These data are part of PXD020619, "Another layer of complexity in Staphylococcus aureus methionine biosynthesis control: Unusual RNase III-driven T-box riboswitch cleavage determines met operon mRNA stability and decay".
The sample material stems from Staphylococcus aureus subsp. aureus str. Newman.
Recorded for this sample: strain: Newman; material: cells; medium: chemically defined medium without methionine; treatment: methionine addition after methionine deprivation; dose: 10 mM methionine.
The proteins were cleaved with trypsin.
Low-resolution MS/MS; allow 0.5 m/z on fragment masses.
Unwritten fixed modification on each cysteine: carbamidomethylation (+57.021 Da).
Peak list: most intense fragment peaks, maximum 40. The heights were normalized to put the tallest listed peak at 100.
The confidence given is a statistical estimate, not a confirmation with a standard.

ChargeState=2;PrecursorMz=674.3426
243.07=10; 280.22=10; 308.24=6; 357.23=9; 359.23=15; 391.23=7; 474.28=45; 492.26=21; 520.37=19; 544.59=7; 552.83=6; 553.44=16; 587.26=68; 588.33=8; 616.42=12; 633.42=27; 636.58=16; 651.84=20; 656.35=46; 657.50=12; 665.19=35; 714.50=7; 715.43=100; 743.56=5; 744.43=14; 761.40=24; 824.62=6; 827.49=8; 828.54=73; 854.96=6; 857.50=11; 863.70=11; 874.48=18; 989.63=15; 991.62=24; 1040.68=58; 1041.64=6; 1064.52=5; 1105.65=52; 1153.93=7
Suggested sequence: LENYLQIDSSR(+10) - 99%
PTMs: a heavy SILAC label on R11
Formula: C51[13C]6H92N12[15N]4O21
Intensity explained: 73%
Backbone bonds with an ion: 7 of 10
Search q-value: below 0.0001
Precursor neutral mass: 1346.671 Da
Ions assigned: 243.07 -> b2, 357.23 -> b3, 359.23 -> y3, 474.28 -> y4, 492.26 -> a4, 520.37 -> b4, 544.59 -> y9-H2O++, 553.44 -> y9++, 587.26 -> y5, 588.33 -> y5 isotope, 616.42 -> b5-NH3, 633.42 -> b5, 665.19 -> parent-H2O++, 715.43 -> y6, 743.56 -> b6-H2O, 744.43 -> b6-NH3, 761.40 -> b6, 828.54 -> y7, 857.50 -> b7-NH3, 874.48 -> b7, 989.63 -> b8, 991.62 -> y8, 1105.65 -> y9